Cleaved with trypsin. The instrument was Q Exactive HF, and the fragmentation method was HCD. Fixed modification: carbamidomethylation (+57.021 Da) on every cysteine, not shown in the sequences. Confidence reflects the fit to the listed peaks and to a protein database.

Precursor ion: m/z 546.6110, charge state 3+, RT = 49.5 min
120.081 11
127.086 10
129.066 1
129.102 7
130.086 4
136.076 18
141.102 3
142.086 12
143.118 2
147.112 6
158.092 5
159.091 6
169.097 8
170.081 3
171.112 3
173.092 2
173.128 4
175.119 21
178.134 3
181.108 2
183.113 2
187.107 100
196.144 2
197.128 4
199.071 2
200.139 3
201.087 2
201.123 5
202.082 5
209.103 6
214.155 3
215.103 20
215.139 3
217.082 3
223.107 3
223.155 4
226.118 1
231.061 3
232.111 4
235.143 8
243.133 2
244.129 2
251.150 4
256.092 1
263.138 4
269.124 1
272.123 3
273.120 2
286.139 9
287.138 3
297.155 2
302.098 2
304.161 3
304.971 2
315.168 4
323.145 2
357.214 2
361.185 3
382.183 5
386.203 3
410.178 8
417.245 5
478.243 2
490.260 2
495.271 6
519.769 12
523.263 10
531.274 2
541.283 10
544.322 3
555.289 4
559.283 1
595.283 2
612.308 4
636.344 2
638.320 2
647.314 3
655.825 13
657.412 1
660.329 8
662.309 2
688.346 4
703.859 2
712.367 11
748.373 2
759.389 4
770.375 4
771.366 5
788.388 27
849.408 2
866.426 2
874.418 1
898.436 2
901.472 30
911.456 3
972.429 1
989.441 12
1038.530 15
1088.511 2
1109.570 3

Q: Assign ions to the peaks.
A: {"187.107": "a2", "901.472": "y7", "788.388": "y6", "175.119": "y1", "215.103": "b2", "1038.530": "y8", "655.825": "y11(2+)", "519.769": "y8(2+)", "712.367": "y12(2+)", "660.329": "y5", "410.178": "internal-SNAH", "209.103": "internal-AH", "158.092": "y1-17", "201.123": "internal-LS", "417.245": "y3", "202.082": "internal-SN", "771.366": "y6-17", "555.289": "y9(2+)", "251.150": "internal-HI", "223.155": "internal-HI-28", "770.375": "y6-18", "612.308": "y10(2+)", "173.128": "internal-LS-28", "315.168": "internal-LSN", "1109.570": "y9", "215.139": "internal-EL-28", "304.161": "y2", "386.203": "internal-LSNA", "647.314": "y11-17(2+)", "323.145": "internal-NAH", "297.155": "internal-LSN-18", "243.133": "internal-EL", "181.108": "internal-AH-28", "273.120": "internal-SNA", "703.859": "y12-17(2+)", "183.113": "internal-LS-18"}

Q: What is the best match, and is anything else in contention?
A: DVLSNAHIQNELER
Estimated probability: 99%

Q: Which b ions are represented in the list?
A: b2.

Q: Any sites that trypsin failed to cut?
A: The peptide contains none.

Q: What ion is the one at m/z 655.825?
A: The signal at m/z 655.825 is annotated y11(2+): the last 11 residues (SNAHIQNELER), charge 2+.